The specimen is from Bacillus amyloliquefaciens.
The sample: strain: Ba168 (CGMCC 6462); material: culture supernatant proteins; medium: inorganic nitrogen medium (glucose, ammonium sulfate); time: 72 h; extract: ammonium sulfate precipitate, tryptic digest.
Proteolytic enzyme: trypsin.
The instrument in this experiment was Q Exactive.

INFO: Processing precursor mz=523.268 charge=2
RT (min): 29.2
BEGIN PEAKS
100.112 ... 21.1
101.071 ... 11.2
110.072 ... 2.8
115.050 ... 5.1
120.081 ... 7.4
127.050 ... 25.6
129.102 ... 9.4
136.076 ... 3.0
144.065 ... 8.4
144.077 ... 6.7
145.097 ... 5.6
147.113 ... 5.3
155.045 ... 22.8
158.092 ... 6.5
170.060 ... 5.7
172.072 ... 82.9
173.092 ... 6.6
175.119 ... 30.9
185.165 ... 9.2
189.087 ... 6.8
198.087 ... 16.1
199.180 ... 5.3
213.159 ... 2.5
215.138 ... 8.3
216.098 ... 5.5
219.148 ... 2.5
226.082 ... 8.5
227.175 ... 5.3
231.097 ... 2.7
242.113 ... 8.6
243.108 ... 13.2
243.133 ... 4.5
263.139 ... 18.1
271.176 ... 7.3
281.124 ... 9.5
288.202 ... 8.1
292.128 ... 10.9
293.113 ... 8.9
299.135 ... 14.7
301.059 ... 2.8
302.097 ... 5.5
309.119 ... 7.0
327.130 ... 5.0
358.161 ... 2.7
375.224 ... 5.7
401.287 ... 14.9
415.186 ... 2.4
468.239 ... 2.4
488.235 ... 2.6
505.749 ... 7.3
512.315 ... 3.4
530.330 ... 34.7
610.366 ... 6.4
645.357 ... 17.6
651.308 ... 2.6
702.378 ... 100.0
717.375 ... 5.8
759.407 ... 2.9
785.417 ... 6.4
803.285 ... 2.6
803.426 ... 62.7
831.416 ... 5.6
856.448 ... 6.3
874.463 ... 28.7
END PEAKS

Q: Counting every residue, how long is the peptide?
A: 10 residues long.

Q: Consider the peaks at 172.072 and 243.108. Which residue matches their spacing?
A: The gap amounts to 71.036; the matching residue is alanine (A) at residue mass 71.037.

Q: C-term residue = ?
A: Arginine (R)

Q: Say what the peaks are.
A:
- 175.119: y1
- 288.202: y2
- 401.287: y3
- 530.330: y4
- 645.357: y5
- 702.378: y6
- 803.426: y7
- 874.463: y8
- 172.072: b2
- 243.108: b3
- 158.092: y1-NH3
- 271.176: y2-NH3
- 512.315: y4-H2O
- 785.417: y7-H2O
- 856.448: y8-H2O
- 155.045: b2-NH3
- 226.082: b3-NH3
- 327.130: b4-NH3
- 144.077: a2
- 145.097: int. AT-CO
- 173.092: int. AT
- 199.180: int. LI-CO
- 215.138: int. EL-CO
- 227.175: int. LI
- 243.133: int. EL
- 302.097: int. GDE
- 358.161: int. DEL

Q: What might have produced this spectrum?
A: GNATGDELIR
Confidence: very high
Next best: n/a

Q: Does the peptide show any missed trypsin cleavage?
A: None.

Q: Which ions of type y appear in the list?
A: y1, y2, y3, y4, y5, y6, y7 and y8.

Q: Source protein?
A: Beta-lactamase (penP, Q44674), residues 230 to 239; it is shared, with other genes numbering 2.

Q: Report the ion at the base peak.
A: Ion y6 is the peak at m/z 702.378: the last 6 residues (GDELIR), charge 1+.